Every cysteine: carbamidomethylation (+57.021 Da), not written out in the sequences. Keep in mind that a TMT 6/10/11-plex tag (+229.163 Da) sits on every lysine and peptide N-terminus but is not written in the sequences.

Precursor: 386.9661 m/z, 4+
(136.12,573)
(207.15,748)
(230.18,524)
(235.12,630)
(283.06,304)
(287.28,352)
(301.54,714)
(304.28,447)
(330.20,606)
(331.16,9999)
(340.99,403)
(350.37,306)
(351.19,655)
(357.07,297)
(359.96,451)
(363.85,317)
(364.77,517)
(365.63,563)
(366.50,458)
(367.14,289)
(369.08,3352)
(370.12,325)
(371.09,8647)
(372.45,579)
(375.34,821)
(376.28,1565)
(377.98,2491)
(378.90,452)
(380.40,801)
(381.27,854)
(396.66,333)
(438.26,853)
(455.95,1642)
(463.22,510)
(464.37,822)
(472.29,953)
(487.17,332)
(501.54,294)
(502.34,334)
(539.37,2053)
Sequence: GNAYHLM(ox)HK [90%]
Modifications: oxidation on M7
Monoisotopic mass: 1543.8335 Da
Error: +1.2 ppm
Matched intensity: 37%
Backbone bonds with an ion: 5 of 8
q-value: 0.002
From protein: Deubiquitinase DESI2 (DESI2, Q9BSY9)
Location: 98-106
Protein's organism: Homo sapiens
Observed mass: 1543.835 Da
Matched peaks: {"y1": 376.28, "y3 2+": 331.16, "y5 2+": 455.95, "b1": 287.28, "b3": 472.29, "b5-H2O 2+": 377.98, "imm. Y": 136.12}

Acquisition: This sample is of Homo sapiens origin. Sample conditions: run type: fraction series; strain: Jurkat; material: cells; health: T-cell acute lymphoblastic leukemia cell line; time: 4 hours; tmt channels: vehicle (DMSO) x3, ALV1 1 µM, ALV2 1 µM; fraction: 10. Proteolysis: trypsin. Instrument: Orbitrap Fusion Lumos (fragmentation by CID). MS2 resolution: low (0.5 m/z tolerance).